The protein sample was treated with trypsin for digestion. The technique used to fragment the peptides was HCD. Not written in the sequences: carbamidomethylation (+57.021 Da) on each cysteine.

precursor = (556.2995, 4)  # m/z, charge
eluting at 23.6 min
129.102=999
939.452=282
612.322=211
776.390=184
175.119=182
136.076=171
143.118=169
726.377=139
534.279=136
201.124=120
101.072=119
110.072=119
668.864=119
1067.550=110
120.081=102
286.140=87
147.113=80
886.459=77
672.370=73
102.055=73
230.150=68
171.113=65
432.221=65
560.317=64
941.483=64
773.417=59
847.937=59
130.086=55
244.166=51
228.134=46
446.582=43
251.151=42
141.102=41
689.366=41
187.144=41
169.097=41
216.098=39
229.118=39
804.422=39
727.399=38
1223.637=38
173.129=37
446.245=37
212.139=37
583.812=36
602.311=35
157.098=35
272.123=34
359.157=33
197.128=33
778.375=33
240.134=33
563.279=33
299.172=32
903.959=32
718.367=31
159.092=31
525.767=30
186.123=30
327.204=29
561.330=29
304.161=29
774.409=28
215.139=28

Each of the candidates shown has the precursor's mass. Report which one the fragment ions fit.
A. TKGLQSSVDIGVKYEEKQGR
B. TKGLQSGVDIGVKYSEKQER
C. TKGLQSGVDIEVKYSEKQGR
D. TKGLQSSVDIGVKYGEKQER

The answer is B.

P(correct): 0.99
Explained peaks:
* 101.07 = immonium Q
* 102.06 = immonium E
* 129.10 = internal-GV-CO
* 136.08 = immonium Y
* 143.12 = internal-GL-CO
* 157.10 = internal-GV
* 171.11 = internal-GL
* 175.12 = y1
* 186.12 = internal-KG
* 201.12 = internal-DI-CO
* 212.14 = b2-H2O
* 216.10 = internal-QS
* 229.12 = internal-DI
* 230.15 = b2
* 272.12 = internal-GVD
* 286.14 = internal-DIG
* 299.17 = b6-H2O^2+
* 304.16 = y2
* 359.16 = internal-SGVD
* 432.22 = y3
* 446.25 = y11^3+
* 446.58 = y11^3+ isotope
* 525.77 = y8-NH3^2+
* 534.28 = y8^2+
* 560.32 = y4
* 583.81 = y9^2+
* 612.32 = y10^2+
* 668.86 = y11^2+
* 672.37 = b7
* 726.38 = y12^2+
* 776.39 = y6
* 804.42 = y14^2+
* 847.94 = y15^2+
* 886.46 = b9
* 939.45 = y7
* 1067.55 = y8
* 1223.64 = y10